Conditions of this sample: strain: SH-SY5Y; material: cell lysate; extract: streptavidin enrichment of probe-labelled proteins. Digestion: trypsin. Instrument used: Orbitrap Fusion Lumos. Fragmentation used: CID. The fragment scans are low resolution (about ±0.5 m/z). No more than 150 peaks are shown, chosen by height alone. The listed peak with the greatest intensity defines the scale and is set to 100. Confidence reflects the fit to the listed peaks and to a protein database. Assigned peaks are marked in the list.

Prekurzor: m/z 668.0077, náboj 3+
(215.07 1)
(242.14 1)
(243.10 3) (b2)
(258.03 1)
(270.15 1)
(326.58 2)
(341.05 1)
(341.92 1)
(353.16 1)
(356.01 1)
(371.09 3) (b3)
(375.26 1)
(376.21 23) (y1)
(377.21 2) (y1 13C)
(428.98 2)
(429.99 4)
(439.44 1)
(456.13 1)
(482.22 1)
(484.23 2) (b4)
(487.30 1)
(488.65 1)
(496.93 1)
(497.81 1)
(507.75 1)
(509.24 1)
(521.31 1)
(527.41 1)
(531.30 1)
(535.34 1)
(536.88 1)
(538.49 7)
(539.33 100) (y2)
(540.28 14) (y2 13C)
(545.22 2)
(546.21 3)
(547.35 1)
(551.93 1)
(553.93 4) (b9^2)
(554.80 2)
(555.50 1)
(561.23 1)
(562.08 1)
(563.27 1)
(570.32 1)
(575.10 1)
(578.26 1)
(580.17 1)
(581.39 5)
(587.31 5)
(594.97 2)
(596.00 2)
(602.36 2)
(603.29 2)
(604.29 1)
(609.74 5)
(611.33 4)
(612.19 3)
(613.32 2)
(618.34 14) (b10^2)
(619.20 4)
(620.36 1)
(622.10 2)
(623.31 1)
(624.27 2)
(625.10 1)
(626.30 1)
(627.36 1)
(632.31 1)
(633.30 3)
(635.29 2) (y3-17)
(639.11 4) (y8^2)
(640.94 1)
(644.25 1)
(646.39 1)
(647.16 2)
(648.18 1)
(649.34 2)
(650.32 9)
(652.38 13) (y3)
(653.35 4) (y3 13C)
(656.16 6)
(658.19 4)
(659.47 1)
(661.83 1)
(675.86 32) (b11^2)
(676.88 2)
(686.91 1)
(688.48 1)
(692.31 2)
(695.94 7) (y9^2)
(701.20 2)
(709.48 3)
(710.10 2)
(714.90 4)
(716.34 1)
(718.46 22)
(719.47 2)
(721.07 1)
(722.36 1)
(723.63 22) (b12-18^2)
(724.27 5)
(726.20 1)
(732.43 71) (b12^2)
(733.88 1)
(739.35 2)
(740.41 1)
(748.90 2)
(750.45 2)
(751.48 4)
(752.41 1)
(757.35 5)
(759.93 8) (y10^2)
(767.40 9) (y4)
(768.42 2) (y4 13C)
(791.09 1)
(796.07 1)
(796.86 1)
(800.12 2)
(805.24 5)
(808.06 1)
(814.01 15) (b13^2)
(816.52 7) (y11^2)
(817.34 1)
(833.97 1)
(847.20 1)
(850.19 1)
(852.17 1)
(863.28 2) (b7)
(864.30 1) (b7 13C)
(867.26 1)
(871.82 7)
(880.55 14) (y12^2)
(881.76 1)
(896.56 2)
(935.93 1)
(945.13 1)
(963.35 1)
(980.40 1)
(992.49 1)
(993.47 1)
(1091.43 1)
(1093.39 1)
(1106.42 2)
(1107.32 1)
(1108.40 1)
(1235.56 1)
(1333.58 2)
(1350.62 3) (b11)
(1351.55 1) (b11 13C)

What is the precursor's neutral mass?
First m/z − 1.00728, then × 3: 2001.001 Da.

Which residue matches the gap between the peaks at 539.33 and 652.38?
For a gap of 113.05, the match is leucine or isoleucine (L/I), with residue mass 113.08.

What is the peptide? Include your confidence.
IEQLQNHENEDIYK(+229.16) (99%)

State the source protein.
Importin subunit alpha-3 (KPNA4, O00629), residues 462 to 475.

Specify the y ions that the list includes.
y1, y2, y3, y4, y8, y9, y10, y11 and y12.

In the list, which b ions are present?
b2, b3, b4, b7, b9, b10, b11, b12 and b13.

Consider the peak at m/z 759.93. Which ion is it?
m/z 759.93, ion y10^2, the last 10 residues (QNHENEDIYK), charge 2+.